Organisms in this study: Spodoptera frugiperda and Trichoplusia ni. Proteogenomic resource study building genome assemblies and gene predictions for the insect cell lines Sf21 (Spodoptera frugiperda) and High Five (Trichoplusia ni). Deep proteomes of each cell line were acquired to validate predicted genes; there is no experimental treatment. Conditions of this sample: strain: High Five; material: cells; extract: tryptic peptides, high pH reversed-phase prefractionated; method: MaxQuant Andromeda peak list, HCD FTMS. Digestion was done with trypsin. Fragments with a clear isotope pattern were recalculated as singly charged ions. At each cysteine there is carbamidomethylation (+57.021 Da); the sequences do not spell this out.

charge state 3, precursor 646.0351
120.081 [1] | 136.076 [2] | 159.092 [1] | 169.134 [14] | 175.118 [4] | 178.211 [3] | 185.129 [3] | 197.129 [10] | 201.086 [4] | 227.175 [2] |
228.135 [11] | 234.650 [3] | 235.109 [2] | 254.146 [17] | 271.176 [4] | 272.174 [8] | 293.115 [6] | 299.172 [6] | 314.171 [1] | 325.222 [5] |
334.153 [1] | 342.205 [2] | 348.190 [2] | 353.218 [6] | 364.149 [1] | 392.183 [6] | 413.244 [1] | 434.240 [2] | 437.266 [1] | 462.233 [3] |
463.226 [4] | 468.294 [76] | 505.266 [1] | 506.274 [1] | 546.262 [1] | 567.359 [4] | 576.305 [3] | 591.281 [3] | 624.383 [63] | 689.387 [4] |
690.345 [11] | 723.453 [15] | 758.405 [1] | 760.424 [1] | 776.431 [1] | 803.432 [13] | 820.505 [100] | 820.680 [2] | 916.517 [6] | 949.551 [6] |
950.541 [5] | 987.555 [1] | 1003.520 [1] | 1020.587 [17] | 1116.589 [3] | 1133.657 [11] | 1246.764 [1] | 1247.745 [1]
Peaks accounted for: y1 175.12 | y2 272.17 | y4 468.29 | y4^2+ 234.65 | y5 567.36 | y6 624.38 | y7 723.45 | y8 820.51 | y9 949.55 | y10 1020.59 | y11 1133.66 | y12 1246.76 | b3 228.14 | b4 299.17 | b5 462.23 | b6 591.28 | b7 690.35 | b8 803.43 | b9 916.52 | b10 987.56 | b11 1116.59 | a4 271.18 | a5 434.24 | internal-PV-CO 169.13 | internal-LA 185.13 | internal-PV 197.13 | internal-AE 201.09 | internal-IL 227.18 | internal-AY 235.11 | internal-YE 293.12 | internal-LAE 314.17 | internal-EVI 342.21 | internal-LAY 348.19 | internal-PVGV 353.22 | internal-AYE 364.15 | internal-YEV 392.18 | internal-YEVI 505.27 | imm Y 136.08
Best match: GGLAYEVILAEPVGVPVPR
Probability correct: 0.99
Mods: none | Elemental formula: C90H146N22O25 | Monoisotopic mass: 1935.0829 Da | Error: +0.3 ppm | Intensity explained: 88% | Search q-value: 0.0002 | Precursor neutral mass: 1935.083 Da